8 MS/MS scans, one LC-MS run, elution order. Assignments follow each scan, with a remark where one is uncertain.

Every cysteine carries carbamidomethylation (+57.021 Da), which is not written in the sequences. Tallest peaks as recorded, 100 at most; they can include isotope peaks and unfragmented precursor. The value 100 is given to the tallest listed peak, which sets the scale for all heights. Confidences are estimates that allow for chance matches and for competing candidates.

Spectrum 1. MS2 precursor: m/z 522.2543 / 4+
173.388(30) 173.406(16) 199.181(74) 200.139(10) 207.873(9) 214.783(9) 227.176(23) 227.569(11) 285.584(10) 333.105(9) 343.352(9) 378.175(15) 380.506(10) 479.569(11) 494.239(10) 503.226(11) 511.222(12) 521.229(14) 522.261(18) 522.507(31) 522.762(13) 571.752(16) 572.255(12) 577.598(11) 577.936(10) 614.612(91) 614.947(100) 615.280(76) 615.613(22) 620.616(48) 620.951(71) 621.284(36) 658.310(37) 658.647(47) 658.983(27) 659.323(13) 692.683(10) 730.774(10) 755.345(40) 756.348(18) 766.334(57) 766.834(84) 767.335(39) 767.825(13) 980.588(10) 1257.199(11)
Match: LIEAKPYEHSYPHCWR
Conf.: 90%
Intensity explained: 56%
From protein: Isoleucine--tRNA ligase (ileS, A0A0D8FWJ5)
Taxon: Ferrimicrobium acidiphilum
Termini: one end was not made by the enzyme
Fragment ions: 199.18 -> a2; 200.14 -> AK internal; 227.18 -> b2; 378.18 -> y5²⁺; 503.23 -> y7²⁺; 511.22 -> y11³⁺; 571.75 -> y8²⁺; 572.26 -> y8²⁺ 13C; 577.60 -> y13³⁺; 577.94 -> y13³⁺ 13C; 620.62 -> y14³⁺; 620.95 -> y14³⁺ 13C; 621.28 -> y14³⁺ 13C2; 658.31 -> y15³⁺; 658.65 -> y15³⁺ 13C; 658.98 -> y15³⁺ 13C2; 659.32 -> y15³⁺ 13C3; 755.35 -> y5; 756.35 -> y5 13C; 766.33 -> y11²⁺; 766.83 -> y11²⁺ 13C; 767.34 -> y11²⁺ 13C2

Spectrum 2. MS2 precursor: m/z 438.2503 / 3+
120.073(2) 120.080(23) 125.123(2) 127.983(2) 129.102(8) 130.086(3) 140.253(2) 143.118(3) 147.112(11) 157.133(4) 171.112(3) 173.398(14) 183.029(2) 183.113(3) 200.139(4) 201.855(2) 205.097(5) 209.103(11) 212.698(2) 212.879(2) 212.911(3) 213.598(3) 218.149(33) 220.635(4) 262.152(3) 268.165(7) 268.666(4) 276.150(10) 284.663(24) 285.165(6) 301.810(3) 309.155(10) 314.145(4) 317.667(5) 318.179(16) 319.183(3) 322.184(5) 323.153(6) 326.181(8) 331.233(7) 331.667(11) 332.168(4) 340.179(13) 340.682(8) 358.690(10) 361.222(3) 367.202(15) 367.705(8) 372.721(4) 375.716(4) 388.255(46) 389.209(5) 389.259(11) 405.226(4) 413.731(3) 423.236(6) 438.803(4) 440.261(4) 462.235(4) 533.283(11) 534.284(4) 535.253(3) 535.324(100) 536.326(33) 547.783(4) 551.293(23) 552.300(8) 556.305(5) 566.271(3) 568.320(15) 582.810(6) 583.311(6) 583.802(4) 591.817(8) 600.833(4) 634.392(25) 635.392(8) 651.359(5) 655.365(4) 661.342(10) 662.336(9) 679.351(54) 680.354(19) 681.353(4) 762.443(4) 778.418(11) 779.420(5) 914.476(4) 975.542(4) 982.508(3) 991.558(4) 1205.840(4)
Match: LAHTQQVFGIAK
Conf.: 99%
Intensity explained: 71%
From protein: Septum formation-related domain-containing protein (FEAC_27440, A0A0D8FRB0)
Taxon: Ferrimicrobium acidiphilum
Termini: one end was not made by the enzyme
Fragment ions: 120.08 -> Imm-F; 129.10 -> y1-H2O; 130.09 -> y1-NH3; 143.12 -> GI-CO internal; 147.11 -> y1; 157.13 -> a2; 171.11 -> GI internal; 200.14 -> y2-H2O; 205.10 -> FG internal; 209.10 -> AH internal; 218.15 -> y2; 268.17 -> y5²⁺; 268.67 -> y5²⁺ 13C; 276.15 -> b5²⁺; 318.18 -> FGI internal; 319.18 -> FGI internal 13C; 322.18 -> b3; 331.23 -> y3; 331.67 -> b6-NH3²⁺; 332.17 -> b6-NH3²⁺ 13C; 340.18 -> b6²⁺; 340.68 -> b6²⁺ 13C; 388.26 -> y4; 389.26 -> y4 13C; 405.23 -> b4-H2O; 423.24 -> b4; 533.28 -> b5-H2O; 534.28 -> b5-H2O 13C; 535.32 -> y5; 536.33 -> y5 13C; 551.29 -> b5; 552.30 -> b5 13C; 591.82 -> y11-NH3²⁺; 634.39 -> y6; 635.39 -> y6 13C; 651.36 -> a6; 661.34 -> b6-H2O; 679.35 -> b6; 680.35 -> b6 13C; 681.35 -> b6 13C2; 762.44 -> y7; 778.42 -> b7; 779.42 -> b7 13C; 982.51 -> b9; 991.56 -> y9

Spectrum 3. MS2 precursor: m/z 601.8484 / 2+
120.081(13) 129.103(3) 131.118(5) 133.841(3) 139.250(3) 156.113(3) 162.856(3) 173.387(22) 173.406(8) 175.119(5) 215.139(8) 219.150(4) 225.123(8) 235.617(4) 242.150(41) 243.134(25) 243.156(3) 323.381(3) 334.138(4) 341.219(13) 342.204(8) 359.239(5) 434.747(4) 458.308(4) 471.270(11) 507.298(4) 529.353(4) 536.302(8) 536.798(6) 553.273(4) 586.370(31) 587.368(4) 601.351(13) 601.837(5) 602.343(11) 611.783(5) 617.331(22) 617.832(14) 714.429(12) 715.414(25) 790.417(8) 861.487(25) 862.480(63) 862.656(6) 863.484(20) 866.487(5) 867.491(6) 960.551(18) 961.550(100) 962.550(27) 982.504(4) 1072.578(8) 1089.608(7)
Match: IQVFQ[+0.9840]GAVIAR
Conf.: 98%
Intensity explained: 60%
From protein: Large ribosomal subunit protein bL19 (rplS, A0A0D8FVM7)
Taxon: Ferrimicrobium acidiphilum
Fragment ions: 120.08 -> Imm-F; 175.12 -> y1; 225.12 -> b2-NH3; 242.15 -> b2; 243.16 -> b2 13C; 334.14 -> FQ[+0.9840]G internal; 341.22 -> b3; 359.24 -> y3; 458.31 -> y4; 529.35 -> y5; 586.37 -> y6; 587.37 -> y6 13C; 617.33 -> b5; 715.41 -> y7; 862.48 -> y8; 863.48 -> y8 13C; 961.55 -> y9; 962.55 -> y9 13C; 1072.58 -> y10-NH3; 1089.61 -> y10

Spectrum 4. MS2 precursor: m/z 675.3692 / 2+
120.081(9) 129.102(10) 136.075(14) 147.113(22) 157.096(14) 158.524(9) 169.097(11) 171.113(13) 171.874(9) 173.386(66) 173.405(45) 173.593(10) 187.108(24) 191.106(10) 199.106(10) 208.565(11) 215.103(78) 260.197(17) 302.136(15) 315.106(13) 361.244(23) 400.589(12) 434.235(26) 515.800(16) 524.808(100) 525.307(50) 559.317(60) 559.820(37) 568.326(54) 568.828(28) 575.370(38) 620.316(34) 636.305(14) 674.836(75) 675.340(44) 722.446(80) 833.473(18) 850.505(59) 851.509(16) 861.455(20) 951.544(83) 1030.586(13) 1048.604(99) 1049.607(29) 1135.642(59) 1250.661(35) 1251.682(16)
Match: VDSPTQFTLTLK
Conf.: 99%
Intensity explained: 71%
From protein: Bacterial extracellular solute-binding protein (FEAC_02050, A0A0D8FX36)
Taxon: Ferrimicrobium acidiphilum
Termini: one end was not made by the enzyme
Fragment ions: 120.08 -> Imm-F; 129.10 -> y1-H2O; 147.11 -> y1; 171.11 -> PT-CO internal; 187.11 -> a2; 199.11 -> PT internal; 215.10 -> b2; 260.20 -> y2; 302.14 -> b3; 361.24 -> y3; 515.80 -> y9-H2O²⁺; 524.81 -> y9²⁺; 525.31 -> y9²⁺ 13C; 559.32 -> y10-H2O²⁺; 559.82 -> y10-H2O²⁺ 13C; 568.33 -> y10²⁺; 568.83 -> y10²⁺ 13C; 575.37 -> y5; 722.45 -> y6; 833.47 -> y7-NH3; 850.51 -> y7; 851.51 -> y7 13C; 951.54 -> y8; 1030.59 -> y9-H2O; 1048.60 -> y9; 1049.61 -> y9 13C; 1135.64 -> y10; 1250.66 -> y11

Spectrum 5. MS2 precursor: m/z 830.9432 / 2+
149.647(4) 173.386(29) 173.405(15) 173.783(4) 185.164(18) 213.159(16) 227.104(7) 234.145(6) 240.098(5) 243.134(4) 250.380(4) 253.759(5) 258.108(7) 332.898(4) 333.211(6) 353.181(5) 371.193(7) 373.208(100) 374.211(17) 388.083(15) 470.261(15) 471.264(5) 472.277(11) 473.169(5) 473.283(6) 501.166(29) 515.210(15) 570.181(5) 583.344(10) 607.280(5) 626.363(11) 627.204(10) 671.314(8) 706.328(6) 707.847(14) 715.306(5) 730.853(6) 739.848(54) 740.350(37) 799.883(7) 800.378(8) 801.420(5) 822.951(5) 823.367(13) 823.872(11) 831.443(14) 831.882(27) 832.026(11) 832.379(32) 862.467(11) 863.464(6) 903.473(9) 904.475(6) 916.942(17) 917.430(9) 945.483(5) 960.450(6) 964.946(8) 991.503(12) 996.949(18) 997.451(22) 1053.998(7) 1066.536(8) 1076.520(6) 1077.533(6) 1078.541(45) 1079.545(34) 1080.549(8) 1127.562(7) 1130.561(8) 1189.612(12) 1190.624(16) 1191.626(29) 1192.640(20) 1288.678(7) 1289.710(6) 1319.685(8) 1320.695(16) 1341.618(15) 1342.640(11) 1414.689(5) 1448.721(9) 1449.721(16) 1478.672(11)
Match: VLQ[+0.9840]QLSEYNLVPEK
Conf.: 95%
Intensity explained: 38%
From protein: Translation initiation factor IF-2 (infB, A0A0D8FYI4)
Taxon: Ferrimicrobium acidiphilum
Fragment ions: 185.16 -> a2; 213.16 -> b2; 371.19 -> LQ[+0.9840]Q internal; 373.21 -> y3; 374.21 -> y3 13C; 470.26 -> b4; 471.26 -> b4 13C; 472.28 -> y4; 473.28 -> y4 13C; 583.34 -> b5; 862.47 -> y7; 863.46 -> y7 13C; 991.50 -> y8; 1076.52 -> b9; 1078.54 -> y9; 1079.55 -> y9 13C; 1080.55 -> y9 13C2; 1189.61 -> b10; 1190.62 -> b10 13C; 1191.63 -> y10; 1192.64 -> y10 13C; 1288.68 -> b11; 1319.69 -> y11; 1448.72 -> y12

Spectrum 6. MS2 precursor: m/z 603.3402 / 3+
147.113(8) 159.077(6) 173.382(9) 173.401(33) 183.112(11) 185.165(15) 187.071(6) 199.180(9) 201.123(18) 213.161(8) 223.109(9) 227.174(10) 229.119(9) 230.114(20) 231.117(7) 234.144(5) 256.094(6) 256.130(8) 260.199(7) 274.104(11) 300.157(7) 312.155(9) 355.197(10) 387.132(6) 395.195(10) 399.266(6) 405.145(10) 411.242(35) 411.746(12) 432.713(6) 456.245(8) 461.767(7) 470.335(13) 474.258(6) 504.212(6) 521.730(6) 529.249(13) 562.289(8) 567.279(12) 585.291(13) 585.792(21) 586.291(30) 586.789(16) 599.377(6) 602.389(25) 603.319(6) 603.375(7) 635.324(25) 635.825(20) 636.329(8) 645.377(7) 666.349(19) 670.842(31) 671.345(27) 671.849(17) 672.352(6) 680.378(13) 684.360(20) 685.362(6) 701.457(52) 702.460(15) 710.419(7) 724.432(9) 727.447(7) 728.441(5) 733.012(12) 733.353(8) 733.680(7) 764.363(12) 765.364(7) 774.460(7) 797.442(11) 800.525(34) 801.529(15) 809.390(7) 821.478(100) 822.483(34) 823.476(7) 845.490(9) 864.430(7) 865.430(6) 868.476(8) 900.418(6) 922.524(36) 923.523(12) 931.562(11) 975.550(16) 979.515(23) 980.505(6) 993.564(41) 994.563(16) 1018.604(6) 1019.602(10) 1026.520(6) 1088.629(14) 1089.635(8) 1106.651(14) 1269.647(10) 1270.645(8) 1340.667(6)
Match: Q[+0.9840]VTTATVIATPSTLYIK
Conf.: 90%
Intensity explained: 35%
From protein: Uncharacterized protein (FEAC_15850, A0A0D8FU46)
Taxon: Ferrimicrobium acidiphilum
Fragment ions: 147.11 -> y1; 201.12 -> a2; 229.12 -> b2; 260.20 -> y2; 312.16 -> b3-H2O; 411.24 -> y7²⁺; 411.75 -> y7²⁺ 13C; 461.77 -> y8²⁺; 562.29 -> PSTLY internal; 585.29 -> b6-H2O; 645.38 -> y12-NH3²⁺; 684.36 -> b7-H2O; 685.36 -> b7-H2O 13C; 724.43 -> y6; 797.44 -> b8-H2O; 821.48 -> y7; 822.48 -> y7 13C; 868.48 -> b9-H2O; 922.52 -> y8; 923.52 -> y8 13C; 975.55 -> y9-H2O; 993.56 -> y9; 994.56 -> y9 13C; 1088.63 -> y10-H2O; 1089.64 -> y10-H2O 13C; 1106.65 -> y10

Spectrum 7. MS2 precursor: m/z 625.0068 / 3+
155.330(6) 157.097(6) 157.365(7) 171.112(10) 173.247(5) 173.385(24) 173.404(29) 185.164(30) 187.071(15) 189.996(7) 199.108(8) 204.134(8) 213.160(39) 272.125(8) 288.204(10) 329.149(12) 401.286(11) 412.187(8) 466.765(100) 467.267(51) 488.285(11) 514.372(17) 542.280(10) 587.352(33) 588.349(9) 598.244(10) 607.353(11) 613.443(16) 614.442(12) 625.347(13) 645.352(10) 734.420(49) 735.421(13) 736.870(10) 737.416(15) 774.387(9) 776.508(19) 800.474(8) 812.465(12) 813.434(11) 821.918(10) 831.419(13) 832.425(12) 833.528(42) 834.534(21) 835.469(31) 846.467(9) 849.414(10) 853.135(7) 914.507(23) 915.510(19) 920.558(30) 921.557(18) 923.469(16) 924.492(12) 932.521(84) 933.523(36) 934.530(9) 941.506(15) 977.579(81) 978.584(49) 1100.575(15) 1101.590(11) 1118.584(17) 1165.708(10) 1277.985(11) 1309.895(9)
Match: VLIGTN[+0.9840]GVGEPTFVNAVGK
Conf.: 90%
Intensity explained: 50%
From protein: Leucine-binding protein domain-containing protein (FEAC_09740, A0A0D8FYA6)
Taxon: Ferrimicrobium acidiphilum
Fragment ions: 157.10 -> GV internal; 171.11 -> IG internal; 185.16 -> a2; 187.07 -> GE internal; 199.11 -> PT internal; 204.13 -> y2; 213.16 -> b2; 272.13 -> N[+0.9840]GV internal; 329.15 -> N[+0.9840]GVG internal; 466.77 -> y9²⁺; 467.27 -> y9²⁺ 13C; 488.29 -> y5; 587.35 -> y6; 734.42 -> y7; 735.42 -> y7 13C; 736.87 -> y15-H2O²⁺; 737.42 -> b8-H2O; 774.39 -> y16²⁺; 835.47 -> y8; 914.51 -> y9-H2O; 915.51 -> y9-H2O 13C; 932.52 -> y9; 933.52 -> y9 13C; 934.53 -> y9 13C2; 1100.58 -> y11-H2O; 1118.58 -> y11

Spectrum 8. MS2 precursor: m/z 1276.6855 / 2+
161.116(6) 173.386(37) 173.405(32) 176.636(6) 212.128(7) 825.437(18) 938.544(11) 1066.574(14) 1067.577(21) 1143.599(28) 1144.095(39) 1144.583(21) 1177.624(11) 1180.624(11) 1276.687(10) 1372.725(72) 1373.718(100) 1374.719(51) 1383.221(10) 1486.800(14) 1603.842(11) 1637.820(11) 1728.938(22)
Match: ISPQVAEVLEIPVGSYEPN[+0.9840]QLIR
Conf.: 25%
Also possible: ISPQVAEVLEIPVGSYEPNQ[+0.9840]LIR (25%)
The peaks do not settle the modification site.
Fragment ions for the leading candidate: 1066.57 -> b10; 1276.69 -> prec²⁺; 1373.72 -> y12; 1374.72 -> y12 13C; 1486.80 -> y13; 1728.94 -> y15

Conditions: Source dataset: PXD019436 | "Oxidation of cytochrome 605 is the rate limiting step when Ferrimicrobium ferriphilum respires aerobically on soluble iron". The analysed material came from Ferrimicrobium acidiphilum DSM 19497. The study asks which respiratory proteins let the acidophilic actinobacterium Ferrimicrobium acidiphilum oxidise extracellular ferrous iron, combining in situ absorbance kinetics on intact cells with genomic and proteomic analysis. For the proteome, a single cell pellet was digested and fractionated offline into 12 fractions, each analysed by LC-MS/MS. The sample: run type: fraction series; strain: DSM 19497; material: cells; fraction: basic reverse phase fraction 11. The proteins were cleaved with trypsin. The instrument was Orbitrap Fusion, and the fragmentation method was HCD.